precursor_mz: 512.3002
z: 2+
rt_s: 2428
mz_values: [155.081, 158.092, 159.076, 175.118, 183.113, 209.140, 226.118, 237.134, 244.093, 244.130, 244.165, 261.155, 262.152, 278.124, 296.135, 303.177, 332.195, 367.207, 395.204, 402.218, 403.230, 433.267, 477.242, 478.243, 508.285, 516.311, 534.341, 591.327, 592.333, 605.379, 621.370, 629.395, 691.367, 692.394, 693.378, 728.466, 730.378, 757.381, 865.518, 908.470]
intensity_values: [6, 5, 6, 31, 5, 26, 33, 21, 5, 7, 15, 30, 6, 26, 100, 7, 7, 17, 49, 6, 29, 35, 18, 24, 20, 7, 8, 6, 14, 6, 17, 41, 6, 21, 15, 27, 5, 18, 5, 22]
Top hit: SAHVILAANK - 99%
Calculated mass: 1022.5873 Da
Mass error: -1.4 ppm
Backbone bonds with an ion: 7 of 9
Order not shown by the fragments: S1-A2, N9-K10
Fragment assignments:
- 159.076: b2
- 209.140: HV-CO internal
- 237.134: HV internal
- 244.130: y2-NH3
- 261.155: y2
- 278.124: b3-H2O
- 296.135: b3
- 332.195: y3
- 367.207: a4
- 395.204: b4
- 403.230: y4
- 433.267: y8++
- 508.285: b5
- 516.311: y5
- 621.370: b6
- 629.395: y6
- 728.466: y7
- 865.518: y8

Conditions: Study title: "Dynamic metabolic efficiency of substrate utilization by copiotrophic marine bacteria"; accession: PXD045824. Species in the dataset: Alteromonas macleodii and Ruegeria pomeroyi DSS-3. Recorded for this sample: strain: DSS-3; material: cells; medium: acetate. Proteins were digested with trypsin. The instrument used was Orbitrap Fusion.